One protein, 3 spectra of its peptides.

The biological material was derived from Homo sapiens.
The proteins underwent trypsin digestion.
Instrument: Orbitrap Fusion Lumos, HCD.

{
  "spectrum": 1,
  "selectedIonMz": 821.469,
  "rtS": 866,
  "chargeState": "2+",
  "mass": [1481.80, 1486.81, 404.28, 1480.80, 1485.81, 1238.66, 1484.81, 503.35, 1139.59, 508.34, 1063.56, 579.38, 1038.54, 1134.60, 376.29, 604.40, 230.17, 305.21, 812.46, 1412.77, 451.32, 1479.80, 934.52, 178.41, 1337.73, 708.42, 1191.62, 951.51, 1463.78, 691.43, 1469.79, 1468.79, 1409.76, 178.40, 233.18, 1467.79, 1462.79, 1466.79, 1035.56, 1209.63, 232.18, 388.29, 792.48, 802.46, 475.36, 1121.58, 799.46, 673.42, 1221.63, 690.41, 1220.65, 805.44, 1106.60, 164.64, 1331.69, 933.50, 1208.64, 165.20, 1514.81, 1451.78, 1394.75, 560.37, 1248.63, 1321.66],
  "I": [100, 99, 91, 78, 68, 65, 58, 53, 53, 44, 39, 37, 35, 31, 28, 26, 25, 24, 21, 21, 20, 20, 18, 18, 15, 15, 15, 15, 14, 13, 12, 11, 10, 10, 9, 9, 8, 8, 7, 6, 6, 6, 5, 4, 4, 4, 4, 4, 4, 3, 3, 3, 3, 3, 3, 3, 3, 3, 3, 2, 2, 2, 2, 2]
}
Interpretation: [TMTpro]-VVTSENEAGK[TMTpro], secure
Annotation:
- b1, 404.28
- y9, 1238.66
- b2, 503.35
- y8, 1139.59
- y2, 508.34
- b7, 1063.56
- y3, 579.38
- y7, 1038.54
- b8, 1134.60
- a1, 376.29
- b3, 604.40
- whole tag, 305.21
- prec-H2O^2, 812.46
- y1, 451.32
- b6, 934.52
- y4, 708.42
- b9, 1191.62
- y6, 951.51
- b4, 691.43
- a7, 1035.56
- b5-H2O, 802.46
- a2, 475.36
- y8-H2O, 1121.58
- b4-H2O, 673.42
- y9-NH3, 1221.63
- y4-H2O, 690.41
- y9-H2O, 1220.65
- y5-NH3, 805.44
- a8, 1106.60
- y6-H2O, 933.50

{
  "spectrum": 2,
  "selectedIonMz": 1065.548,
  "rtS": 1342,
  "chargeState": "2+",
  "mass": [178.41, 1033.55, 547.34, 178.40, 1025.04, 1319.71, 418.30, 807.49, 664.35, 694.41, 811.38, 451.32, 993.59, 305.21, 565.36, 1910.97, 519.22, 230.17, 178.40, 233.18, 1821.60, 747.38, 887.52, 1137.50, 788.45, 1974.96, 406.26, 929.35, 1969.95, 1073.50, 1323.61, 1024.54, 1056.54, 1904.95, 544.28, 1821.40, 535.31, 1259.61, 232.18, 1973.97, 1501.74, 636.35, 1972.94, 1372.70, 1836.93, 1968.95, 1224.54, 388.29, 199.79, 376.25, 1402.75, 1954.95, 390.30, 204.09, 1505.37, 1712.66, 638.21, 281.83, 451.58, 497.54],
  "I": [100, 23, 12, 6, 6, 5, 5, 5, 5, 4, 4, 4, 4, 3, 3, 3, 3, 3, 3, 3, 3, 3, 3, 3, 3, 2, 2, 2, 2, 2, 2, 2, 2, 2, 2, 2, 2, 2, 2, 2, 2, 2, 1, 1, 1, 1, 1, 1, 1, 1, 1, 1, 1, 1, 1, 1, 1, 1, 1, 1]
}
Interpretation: [TMTpro]-TEEM[Oxidation]PNDSVLENK[TMTpro], secure
Annotation:
- prec-CH4SO^2, 1033.55
- y9, 1319.71
- y4, 807.49
- b3, 664.35
- y3, 694.41
- b4, 811.38
- y1, 451.32
- y6, 993.59
- whole tag, 305.21
- y2, 565.36
- b4-CH4SO, 747.38
- b7, 1137.50
- b1, 406.26
- b7-CH4SO, 1073.50
- b9, 1323.61
- prec-H2O^2, 1056.54
- b2, 535.31
- b9-CH4SO, 1259.61
- b11-CH4SO, 1501.74
- a3, 636.35
- b10-CH4SO, 1372.70
- b8, 1224.54
- y10-CH4SO, 1402.75

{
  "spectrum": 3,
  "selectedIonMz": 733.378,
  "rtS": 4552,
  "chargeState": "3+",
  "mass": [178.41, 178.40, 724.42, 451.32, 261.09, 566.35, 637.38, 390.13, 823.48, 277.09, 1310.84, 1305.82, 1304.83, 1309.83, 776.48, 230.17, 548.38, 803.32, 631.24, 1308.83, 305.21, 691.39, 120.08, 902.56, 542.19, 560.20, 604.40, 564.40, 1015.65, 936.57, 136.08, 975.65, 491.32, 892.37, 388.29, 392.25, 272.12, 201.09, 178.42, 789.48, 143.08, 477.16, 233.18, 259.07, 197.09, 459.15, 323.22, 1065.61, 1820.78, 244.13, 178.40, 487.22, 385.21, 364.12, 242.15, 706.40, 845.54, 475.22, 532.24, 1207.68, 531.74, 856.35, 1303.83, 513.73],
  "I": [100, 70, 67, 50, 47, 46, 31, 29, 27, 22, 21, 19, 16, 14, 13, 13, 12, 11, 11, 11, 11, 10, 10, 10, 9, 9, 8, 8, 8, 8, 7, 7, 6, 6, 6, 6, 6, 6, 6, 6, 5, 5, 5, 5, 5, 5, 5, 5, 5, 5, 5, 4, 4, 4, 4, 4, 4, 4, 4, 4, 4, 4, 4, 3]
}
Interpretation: [Acetyl]-AM[Oxidation]ESTATAAVAAELVSADK[TMTpro], secure
Annotation:
- y4, 724.42
- y1, 451.32
- b2, 261.09
- y2, 566.35
- y3, 637.38
- b3, 390.13
- y5, 823.48
- internal M[Oxidation]E, 277.09
- b8-H2O, 803.32
- b6-H2O, 631.24
- whole tag, 305.21
- b5-H2O, 560.20
- y6, 936.57
- b9, 892.37
- internal AAE, 272.12
- internal AE, 201.09
- internal AA, 143.08
- b4, 477.16
- internal M[Oxidation]E-H2O, 259.07
- b2-CH4SO, 197.09
- b4-H2O, 459.15
- y7, 1065.61
- internal ATA, 244.13
- internal AAEL, 385.21
- internal M[Oxidation]ES, 364.12
- internal AAV, 242.15
- y4-H2O, 706.40
- y9, 1207.68

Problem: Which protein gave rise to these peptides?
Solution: Nuclear autoantigenic sperm protein (NASP, P49321).

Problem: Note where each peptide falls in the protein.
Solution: AMESTATAAVAAELVSADK (2-20), VVTSENEAGK (318-327), TEEMPNDSVLENK (490-502).

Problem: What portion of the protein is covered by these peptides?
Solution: They cover 42 of 788 residues (5%).